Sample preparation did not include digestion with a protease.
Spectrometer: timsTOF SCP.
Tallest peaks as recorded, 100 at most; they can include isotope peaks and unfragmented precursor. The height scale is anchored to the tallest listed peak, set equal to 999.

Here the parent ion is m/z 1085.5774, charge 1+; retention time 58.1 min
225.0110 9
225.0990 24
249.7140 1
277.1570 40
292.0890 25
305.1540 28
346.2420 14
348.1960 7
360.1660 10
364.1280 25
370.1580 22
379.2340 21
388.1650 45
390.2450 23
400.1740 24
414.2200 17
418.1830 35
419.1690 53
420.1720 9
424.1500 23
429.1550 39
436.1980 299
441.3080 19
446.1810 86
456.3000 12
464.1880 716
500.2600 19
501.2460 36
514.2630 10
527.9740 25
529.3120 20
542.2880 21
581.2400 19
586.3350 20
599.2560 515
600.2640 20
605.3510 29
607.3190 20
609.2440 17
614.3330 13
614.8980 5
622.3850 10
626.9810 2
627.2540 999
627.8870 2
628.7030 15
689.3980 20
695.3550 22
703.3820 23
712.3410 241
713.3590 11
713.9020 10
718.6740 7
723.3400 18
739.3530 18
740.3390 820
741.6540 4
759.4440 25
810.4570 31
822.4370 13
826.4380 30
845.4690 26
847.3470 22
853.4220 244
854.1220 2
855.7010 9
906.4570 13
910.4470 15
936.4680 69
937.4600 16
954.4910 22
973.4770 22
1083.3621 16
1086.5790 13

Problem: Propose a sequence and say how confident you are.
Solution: (pyro)-QQSHYILTL (near certain, 99%)

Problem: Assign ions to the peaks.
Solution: 622.3850 y5; 759.4440 y6; 464.1880 b4; 627.2540 b5; 740.3390 b6; 853.4220 b7; 441.3080 y4-H2O; 446.1810 b4-H2O; 609.2440 b5-H2O; 936.4680 b8-H2O; 436.1980 a4; 599.2560 a5; 712.3410 a6; 225.0990 int. SH; 277.1570 int. YI; 370.1580 int. SHY-H2O; 388.1650 int. SHY; 390.2450 int. YIL; 414.2200 int. HYI; 501.2460 int. SHYI; 600.2640 a5 isotope; 937.4600 b8-H2O isotope

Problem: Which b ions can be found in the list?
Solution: b4, b5, b6 and b7.

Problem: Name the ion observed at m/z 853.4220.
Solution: It is b7 at m/z 853.4220: the first 7 residues (QQSHYIL), charge 1+.

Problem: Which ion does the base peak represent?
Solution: m/z 627.2540 represents b5, namely the first 5 residues (QQSHY), charge 1+.

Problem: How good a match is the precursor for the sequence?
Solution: Referenced to the computed m/z of 1085.5626, the error is +13.6 ppm.